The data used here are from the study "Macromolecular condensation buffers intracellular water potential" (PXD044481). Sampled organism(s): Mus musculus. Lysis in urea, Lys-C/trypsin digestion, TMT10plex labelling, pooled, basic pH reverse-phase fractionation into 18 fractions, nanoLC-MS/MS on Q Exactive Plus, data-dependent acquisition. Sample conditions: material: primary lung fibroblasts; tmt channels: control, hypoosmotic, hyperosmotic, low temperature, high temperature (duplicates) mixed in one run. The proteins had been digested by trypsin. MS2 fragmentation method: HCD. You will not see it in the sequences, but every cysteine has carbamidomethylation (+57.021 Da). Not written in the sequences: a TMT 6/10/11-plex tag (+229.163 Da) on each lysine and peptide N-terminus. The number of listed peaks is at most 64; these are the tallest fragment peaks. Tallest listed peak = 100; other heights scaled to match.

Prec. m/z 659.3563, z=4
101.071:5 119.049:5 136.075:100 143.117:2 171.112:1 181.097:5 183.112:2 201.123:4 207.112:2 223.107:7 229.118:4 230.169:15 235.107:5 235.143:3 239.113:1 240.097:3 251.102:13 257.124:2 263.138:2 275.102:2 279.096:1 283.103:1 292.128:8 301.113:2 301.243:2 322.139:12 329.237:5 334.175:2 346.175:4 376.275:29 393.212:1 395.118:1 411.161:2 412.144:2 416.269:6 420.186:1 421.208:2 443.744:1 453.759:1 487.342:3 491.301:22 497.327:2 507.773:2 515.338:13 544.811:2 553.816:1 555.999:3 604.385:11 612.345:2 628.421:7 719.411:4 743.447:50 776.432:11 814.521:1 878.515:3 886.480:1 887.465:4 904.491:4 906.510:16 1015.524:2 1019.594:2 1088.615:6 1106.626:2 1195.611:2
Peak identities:
376.275: y1 +K
491.301: y2 +D
604.385: y3 +L
719.411: y4 +D
776.432: y5 +G
904.491: y6 +Q
1195.611: y8 +YQ
329.237: b1 +V
416.269: b2 +S
515.338: b3 +V
628.421: b4 +L
743.447: b5 +D
906.510: b6 +Y
1019.594: b7 +L
1106.626: b8 +S
886.480: y6-H2O
887.465: y6-NH3
443.744: y6-H2O(2+)
1015.524: y7-NH3
507.773: y7-H2O(2+)
497.327: b3-H2O
1088.615: b8-H2O
301.243: a1
487.342: a3
878.515: a6
143.117: internal AV-CO
171.112: internal AV
183.112: internal LS-H2O
201.123: internal LS
207.112: internal YA-CO
223.107: internal SY-CO
229.118: internal LD
235.107: internal YA
235.143: internal VY-CO
251.102: internal SY
257.124: internal QQ
263.138: internal VY
279.096: internal DY
292.128: internal YQ
301.113: internal QGD
322.139: internal SYA
334.175: internal YAV
420.186: internal YQQ
421.208: internal SYAV
101.071: Q immonium
136.075: Y immonium
230.169: tag ion
Ranked matches:
1) VSVLDYLSYAVYQQGDLDK (high)
PTMs: only the fixed ones | Theoretical neutral mass: 2633.3994 Da | Explained intensity: 91% | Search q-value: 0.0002 | Protein match: Prolyl 4-hydroxylase subunit alpha-1 (P4ha1, Q60715) | Residues: 205-223 | Species: Mus musculus | Neutral mass: 2633.396 Da | Residues whose order the peaks leave open: Y9-V11, Y12-Q13